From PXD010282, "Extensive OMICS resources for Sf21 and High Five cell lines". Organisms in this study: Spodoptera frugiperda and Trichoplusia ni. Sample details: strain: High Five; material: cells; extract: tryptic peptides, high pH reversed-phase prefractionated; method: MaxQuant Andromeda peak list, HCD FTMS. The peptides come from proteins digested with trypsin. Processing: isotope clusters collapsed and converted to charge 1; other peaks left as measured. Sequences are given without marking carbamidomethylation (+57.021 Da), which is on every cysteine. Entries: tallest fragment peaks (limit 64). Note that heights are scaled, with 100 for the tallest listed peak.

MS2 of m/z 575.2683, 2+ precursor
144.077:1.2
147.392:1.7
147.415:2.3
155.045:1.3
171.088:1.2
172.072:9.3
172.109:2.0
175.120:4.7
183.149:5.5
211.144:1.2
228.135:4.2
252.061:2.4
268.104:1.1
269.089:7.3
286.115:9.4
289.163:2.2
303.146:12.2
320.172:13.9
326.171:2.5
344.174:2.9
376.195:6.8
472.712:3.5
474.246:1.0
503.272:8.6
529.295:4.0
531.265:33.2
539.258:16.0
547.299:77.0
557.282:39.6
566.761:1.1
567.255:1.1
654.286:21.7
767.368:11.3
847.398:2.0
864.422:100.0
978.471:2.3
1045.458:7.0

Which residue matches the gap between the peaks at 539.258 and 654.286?
Gap of 115.028 observed, consistent with residue mass 115.027 for aspartate (D).

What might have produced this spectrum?
NGNPIDYSGGR
Assignment confidence: 99%
Alternative assignments: none close

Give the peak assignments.
144.077,a2
155.045,b2-NH3
172.072,b2
175.120,y1
183.149,int PI-CO
211.144,int PI
268.104,b3-H2O
269.089,b3-NH3
286.115,b3
289.163,y3
326.171,int PID
376.195,y4
539.258,y5
566.761,p-NH3++
654.286,y6
767.368,y7
847.398,y8-NH3
864.422,y8
978.471,y9

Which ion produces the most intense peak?
The signal at m/z 864.422 corresponds to y8, namely the last 8 residues (PIDYSGGR), charge 1+.

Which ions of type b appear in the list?
b2 and b3.